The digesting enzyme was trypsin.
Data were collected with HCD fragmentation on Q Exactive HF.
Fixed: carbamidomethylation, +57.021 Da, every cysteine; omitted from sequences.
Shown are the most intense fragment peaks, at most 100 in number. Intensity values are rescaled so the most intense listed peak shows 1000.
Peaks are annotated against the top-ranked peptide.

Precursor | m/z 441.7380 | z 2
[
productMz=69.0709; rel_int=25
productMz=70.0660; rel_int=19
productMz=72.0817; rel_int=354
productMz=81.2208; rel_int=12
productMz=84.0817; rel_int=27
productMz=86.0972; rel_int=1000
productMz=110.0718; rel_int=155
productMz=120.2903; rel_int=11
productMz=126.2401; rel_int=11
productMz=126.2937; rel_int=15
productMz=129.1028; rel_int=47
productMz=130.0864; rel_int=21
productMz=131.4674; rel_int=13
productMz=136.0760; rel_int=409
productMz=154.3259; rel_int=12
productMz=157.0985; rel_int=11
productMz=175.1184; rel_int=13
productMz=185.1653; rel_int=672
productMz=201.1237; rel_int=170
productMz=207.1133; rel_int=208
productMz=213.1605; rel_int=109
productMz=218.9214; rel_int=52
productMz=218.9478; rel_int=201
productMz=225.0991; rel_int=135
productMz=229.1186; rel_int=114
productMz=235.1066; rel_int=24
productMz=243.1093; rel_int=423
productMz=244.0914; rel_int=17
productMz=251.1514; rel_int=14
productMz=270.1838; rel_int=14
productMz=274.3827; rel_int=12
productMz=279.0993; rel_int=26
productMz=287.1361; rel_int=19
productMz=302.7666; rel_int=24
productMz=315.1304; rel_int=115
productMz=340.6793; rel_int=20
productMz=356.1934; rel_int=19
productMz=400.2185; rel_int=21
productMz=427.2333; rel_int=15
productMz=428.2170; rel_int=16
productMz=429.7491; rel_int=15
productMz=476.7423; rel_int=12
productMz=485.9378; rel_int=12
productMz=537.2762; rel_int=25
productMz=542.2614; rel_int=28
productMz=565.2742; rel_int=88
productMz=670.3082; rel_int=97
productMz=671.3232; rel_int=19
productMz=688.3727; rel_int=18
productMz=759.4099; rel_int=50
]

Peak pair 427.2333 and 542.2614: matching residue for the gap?
Gap of 115.0281 observed, consistent with residue mass 115.0269 for aspartate (D).

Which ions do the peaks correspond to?
243.11 -> y2; 356.19 -> y3; 427.23 -> y4; 542.26 -> y5; 670.31 -> y7; 213.16 -> b2; 270.18 -> b3; 225.10 -> y2-18; 759.41 -> b8-18; 185.17 -> a2; 129.10 -> int(VG-28); 157.10 -> int(VG); 244.09 -> int(GAD); 251.15 -> int(IH); 315.13 -> int(GADA); 72.08 -> imm. V; 86.10 -> imm. L/I; 110.07 -> imm. H

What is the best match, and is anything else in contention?
IVGADAIHS (99%)

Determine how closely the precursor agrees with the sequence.
The calculated m/z is 441.7376, so the error is +0.9 ppm.

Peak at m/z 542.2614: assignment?
The peak at m/z 542.2614 is assigned to y5, which represents the last 5 residues (DAIHS), charge 1+.

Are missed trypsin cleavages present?
None.